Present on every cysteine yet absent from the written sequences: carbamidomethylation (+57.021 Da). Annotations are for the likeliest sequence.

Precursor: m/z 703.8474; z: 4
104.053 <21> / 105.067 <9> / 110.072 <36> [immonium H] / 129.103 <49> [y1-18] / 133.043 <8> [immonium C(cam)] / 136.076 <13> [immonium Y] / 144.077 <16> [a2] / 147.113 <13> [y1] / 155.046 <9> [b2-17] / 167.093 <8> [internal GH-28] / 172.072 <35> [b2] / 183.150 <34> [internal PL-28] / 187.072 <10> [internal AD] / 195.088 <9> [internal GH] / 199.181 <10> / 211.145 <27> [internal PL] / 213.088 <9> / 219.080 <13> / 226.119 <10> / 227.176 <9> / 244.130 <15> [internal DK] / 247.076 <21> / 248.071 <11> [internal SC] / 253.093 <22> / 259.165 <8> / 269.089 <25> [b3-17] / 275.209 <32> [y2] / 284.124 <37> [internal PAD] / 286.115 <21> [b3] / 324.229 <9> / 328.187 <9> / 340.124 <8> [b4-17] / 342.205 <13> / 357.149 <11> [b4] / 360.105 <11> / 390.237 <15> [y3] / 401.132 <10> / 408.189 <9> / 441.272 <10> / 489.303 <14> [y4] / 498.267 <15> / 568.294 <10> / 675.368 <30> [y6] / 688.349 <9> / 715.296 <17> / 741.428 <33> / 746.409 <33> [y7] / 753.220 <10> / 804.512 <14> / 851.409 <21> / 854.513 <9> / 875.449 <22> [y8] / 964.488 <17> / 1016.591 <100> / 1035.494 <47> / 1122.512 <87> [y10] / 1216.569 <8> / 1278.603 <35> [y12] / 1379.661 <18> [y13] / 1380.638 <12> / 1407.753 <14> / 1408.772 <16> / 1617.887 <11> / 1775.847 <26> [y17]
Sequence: NGNALYGHPLPADITGVSCEAGEVDKK
P(correct): 99%
Modified residues: only the fixed ones
Molecular formula: C120H190N34O42S
Theoretical neutral mass: 2811.3498 Da
Cleavages seen: 14 of 26
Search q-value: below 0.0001
Protein match: Knotted carbamoyltransferase YgeW (ygeW, A0A0B7GWW4)
Residues: 321-347
Order taken from the database: N1-G2, L5-L10, P11-I14, G16-V17, S18-C19, G22-E23

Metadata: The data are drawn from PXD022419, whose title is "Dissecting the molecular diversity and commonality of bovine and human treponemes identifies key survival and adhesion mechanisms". Sample details: material: cell pellet. enzyme=trypsin. Tandem mass spectra were obtained on Q Exactive.